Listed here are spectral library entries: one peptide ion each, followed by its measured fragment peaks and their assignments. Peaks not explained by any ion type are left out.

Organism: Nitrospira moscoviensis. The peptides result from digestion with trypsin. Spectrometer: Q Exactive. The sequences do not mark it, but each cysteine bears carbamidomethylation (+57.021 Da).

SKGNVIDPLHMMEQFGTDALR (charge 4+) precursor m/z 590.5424
172.07 [187] <internal GN> | 175.12 [460] <y(1)>
216.13 [159] <b(2)> | 269.10 [200] <internal HM>
271.14 [174] <internal GNV> | 288.20 [199] <y(2)>
307.67 [170] <y(6)-H2O^2> | 359.24 [853] <y(3)>
474.27 [642] <y(4)> | 486.27 [494] <b(5)>
531.29 [271] <b(10)^2> | 575.31 [407] <y(5)>
614.33 [550] <y(6)-H2O> | 632.33 [999] <y(6)>
714.38 [325] <b(7)> | 761.39 [347] <y(7)-H2O>
779.40 [474] <y(7)> | 790.88 [301] <b(14)^2>
924.51 [320] <b(9)>
ID confidence: firm, 99%